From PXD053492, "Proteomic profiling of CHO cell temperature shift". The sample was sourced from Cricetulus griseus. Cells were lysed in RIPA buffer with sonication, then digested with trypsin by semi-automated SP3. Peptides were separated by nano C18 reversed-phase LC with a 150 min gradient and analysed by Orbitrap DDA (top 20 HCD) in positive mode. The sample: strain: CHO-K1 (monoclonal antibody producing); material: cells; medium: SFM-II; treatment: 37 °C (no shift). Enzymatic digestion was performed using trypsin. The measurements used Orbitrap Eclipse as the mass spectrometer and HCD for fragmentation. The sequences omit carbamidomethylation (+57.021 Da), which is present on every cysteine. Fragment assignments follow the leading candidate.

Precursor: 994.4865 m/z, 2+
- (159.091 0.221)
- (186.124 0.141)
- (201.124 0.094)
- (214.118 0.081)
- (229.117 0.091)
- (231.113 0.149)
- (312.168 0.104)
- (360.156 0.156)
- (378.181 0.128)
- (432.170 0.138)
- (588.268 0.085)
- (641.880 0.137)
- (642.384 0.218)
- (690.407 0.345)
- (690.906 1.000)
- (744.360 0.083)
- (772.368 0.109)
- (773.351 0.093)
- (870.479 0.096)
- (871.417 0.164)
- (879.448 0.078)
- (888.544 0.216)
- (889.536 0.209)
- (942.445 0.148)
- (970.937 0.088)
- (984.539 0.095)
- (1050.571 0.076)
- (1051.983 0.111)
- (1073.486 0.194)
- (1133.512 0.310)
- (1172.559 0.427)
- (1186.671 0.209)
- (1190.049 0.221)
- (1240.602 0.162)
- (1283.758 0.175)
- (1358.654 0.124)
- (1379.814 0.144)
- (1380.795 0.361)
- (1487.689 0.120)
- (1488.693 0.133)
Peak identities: b11 1172.559; imm. W 159.091; b10 1073.486; b8 871.417; b9 942.445; b3 432.170; b13+i 1488.693; b12 1358.654; b13 1487.689
Peptide: YMHSGPVVAMVWEGLNVV (0.90)
Modifications: none
Molecular formula: C91H138N22O24S2
Calculated mass: 1986.9696 Da
Share of listed intensity explained: 23%
Bonds covered: 7 of 17
Protein: Nucleoside diphosphate kinase (LOC100765914, G3HBD4)
Position in protein: 67-84
Observed mass: 1986.958 Da